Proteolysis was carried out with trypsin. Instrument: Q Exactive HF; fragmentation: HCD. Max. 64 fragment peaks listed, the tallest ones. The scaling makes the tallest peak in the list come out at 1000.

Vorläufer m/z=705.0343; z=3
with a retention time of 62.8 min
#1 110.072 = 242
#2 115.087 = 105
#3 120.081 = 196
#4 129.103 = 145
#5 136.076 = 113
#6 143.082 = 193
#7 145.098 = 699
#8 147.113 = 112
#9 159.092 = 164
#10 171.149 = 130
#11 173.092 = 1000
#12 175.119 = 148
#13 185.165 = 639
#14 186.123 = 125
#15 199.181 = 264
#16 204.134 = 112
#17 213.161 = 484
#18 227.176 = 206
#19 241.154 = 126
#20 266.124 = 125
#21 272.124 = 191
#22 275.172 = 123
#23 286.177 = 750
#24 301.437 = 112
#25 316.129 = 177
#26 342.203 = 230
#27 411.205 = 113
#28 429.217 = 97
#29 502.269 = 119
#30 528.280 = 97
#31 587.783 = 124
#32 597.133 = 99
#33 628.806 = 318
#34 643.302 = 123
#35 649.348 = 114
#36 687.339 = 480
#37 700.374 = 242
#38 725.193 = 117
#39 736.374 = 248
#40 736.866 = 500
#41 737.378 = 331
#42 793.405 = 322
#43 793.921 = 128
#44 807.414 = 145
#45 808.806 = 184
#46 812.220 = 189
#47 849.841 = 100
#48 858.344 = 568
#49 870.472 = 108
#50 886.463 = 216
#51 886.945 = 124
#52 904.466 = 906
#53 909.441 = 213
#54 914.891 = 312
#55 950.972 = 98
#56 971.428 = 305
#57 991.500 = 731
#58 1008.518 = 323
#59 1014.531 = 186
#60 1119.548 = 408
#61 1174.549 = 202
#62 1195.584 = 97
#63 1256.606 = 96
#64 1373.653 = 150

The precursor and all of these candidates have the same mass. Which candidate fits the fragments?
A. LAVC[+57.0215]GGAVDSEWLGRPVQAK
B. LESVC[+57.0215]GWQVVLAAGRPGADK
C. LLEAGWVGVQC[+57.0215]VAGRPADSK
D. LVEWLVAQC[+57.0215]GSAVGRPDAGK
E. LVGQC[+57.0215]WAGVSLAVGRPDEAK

D, that is, LVEWLVAQC[+57.0215]GSAVGRPDAGK. In terms of matched b and y ions, the counts are 1 for A, 2 for B, 2 for C, 17 for D and 3 for E.

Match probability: 0.99
Assignments:
991.50 y19-18^2+
185.17 a2
736.87 y15^2+
213.16 b2
687.34 y14^2+
793.41 y16^2+
700.37 y7
342.20 b3
886.46 y17^2+
1174.55 y12
1014.53 y11
159.09 immonium W
1373.65 y14
129.10 y1-18
186.12 y2-18
587.78 y12^2+
275.17 y3
643.30 y13-17^2+
147.11 y1
204.13 y2
870.47 y9
950.97 y18^2+
528.28 b4